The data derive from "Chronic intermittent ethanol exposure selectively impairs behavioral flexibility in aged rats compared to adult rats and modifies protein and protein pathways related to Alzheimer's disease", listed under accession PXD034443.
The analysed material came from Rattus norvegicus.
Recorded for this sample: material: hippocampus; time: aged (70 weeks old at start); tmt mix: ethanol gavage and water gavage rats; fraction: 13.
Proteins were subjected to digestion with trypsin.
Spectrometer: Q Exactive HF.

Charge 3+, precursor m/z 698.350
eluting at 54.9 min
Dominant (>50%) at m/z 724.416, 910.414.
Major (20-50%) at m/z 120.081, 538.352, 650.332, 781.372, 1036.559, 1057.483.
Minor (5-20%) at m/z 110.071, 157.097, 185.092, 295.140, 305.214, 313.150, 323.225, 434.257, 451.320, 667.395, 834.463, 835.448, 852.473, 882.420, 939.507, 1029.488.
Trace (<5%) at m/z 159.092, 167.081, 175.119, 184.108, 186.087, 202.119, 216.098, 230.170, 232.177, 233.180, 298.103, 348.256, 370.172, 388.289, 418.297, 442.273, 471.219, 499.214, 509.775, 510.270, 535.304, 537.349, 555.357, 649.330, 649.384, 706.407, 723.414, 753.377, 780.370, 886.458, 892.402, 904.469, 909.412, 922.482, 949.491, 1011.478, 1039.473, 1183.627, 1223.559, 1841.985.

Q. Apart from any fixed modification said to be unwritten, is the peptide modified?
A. Yes, report a TMTpro tag on the N-terminus and a TMTpro tag on K13.

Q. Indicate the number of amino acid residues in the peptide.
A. Peptide length = 13 residues.

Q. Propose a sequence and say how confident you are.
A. (tmtpro)-ETDMEFPSQGESK(tmtpro)
ID confidence: 99%

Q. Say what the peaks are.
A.
120.081 → immonium F
157.097 → int PS-CO
167.081 → int PS-H2O
185.092 → int PS
186.087 → int QG
216.098 → int SQ
295.140 → int PSQ-H2O
305.214 → cleaved tag
313.150 → int PSQ
370.172 → int PSQG
434.257 → b1
451.320 → y1
499.214 → int PSQGE
509.775 → y7-H2O++
510.270 → y7-NH3++
535.304 → b2
538.352 → y2
649.384 → y3-H2O
650.332 → b3
667.395 → y3
706.407 → y4-H2O
724.416 → y4
753.377 → a4
781.372 → b4
834.463 → y5-H2O
835.448 → y5-NH3
852.473 → y5
882.420 → a5
892.402 → b5-H2O
910.414 → b5
922.482 → y6-NH3
939.507 → y6
1029.488 → a6
1036.559 → y7
1039.473 → b6-H2O
1057.483 → b6
1183.627 → y8
1223.559 → b8-H2O

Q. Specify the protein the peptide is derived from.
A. E3 SUMO-protein ligase RanBP2 (Ranbp2, A0A8I5YC36), residues 2719 to 2731 (not unique: other genes encoding it, 1).

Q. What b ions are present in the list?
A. b1, b2, b3, b4, b5 and b6.

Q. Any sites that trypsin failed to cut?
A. None.